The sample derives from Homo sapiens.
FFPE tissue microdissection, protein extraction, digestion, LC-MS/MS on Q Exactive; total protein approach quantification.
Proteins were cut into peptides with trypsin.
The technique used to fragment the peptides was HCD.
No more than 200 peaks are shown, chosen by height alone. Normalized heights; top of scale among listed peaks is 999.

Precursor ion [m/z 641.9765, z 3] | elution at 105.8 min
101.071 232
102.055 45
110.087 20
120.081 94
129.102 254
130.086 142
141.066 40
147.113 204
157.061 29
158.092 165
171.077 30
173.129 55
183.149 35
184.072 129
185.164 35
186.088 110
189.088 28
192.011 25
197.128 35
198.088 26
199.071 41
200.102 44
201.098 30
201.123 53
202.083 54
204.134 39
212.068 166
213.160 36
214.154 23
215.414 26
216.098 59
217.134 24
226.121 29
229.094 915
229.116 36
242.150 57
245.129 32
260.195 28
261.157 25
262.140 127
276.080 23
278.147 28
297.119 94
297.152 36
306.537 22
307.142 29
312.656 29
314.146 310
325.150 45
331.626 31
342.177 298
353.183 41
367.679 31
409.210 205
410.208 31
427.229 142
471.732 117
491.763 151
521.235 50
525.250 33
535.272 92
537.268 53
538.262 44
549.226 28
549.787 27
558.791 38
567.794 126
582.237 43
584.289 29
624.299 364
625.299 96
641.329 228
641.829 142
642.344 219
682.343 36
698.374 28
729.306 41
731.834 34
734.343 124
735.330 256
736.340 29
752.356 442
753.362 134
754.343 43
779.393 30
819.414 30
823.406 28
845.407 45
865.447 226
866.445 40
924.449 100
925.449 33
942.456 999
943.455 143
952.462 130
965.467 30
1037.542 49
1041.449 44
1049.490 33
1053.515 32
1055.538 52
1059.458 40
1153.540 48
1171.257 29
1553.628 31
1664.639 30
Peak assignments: 147.113 -> y1 +K, 262.140 -> y2 +D, 409.210 -> y3 +F, 537.268 -> y4 +Q, 624.299 -> y5 +S, 312.656 -> y5^2, 752.356 -> y6 +Q, 865.447 -> y7 +L, 952.462 -> y8 +S, 1153.540 -> y10 +SN, 186.088 -> b2 +NA, 314.146 -> b3 +Q, 427.229 -> b4 +L, 1059.458 -> b10, 129.102 -> y1-H2O, 130.086 -> y1-NH3, 734.343 -> y6-H2O, 735.330 -> y6-NH3, 367.679 -> y6-H2O^2, 1049.490 -> y9-NH3, 525.250 -> y9-NH3^2, 297.119 -> b3-NH3, 410.208 -> b4-NH3, 538.262 -> b5-NH3, 754.343 -> b7-NH3, 1041.449 -> b10-H2O, 158.092 -> a2, 101.071 -> immonium Q, 102.055 -> immonium E, 120.081 -> immonium F, 625.299 -> y5 13C, 736.340 -> y6-NH3 13C, 753.362 -> y6 13C, 866.445 -> y7 13C
Match: NAQLQSESNSLQSQFDK (confidence 0.99)
Modified residues: none; Monoisotopic mass: 1922.8970 Da; Bond coverage: 12 of 16; Organism: Homo sapiens; Observed mass: 1922.908 Da; Residues the ladder does not order: N1-A2, Q5-E7, S8-N9